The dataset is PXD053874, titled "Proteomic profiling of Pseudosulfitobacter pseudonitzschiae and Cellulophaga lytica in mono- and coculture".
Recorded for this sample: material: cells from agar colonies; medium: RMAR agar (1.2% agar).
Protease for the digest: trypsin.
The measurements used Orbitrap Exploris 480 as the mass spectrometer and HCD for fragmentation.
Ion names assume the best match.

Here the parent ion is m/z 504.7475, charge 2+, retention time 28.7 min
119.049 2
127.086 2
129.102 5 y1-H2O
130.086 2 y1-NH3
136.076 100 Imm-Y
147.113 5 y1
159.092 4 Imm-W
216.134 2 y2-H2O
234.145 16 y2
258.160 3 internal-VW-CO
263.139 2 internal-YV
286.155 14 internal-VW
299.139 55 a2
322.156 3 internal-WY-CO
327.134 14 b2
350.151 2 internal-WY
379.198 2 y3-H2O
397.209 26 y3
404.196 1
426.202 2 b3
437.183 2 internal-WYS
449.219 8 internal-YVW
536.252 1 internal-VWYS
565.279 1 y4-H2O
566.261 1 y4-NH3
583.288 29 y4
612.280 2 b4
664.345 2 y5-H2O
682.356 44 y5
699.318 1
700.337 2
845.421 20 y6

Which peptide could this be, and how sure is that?
YYVWYSK 99%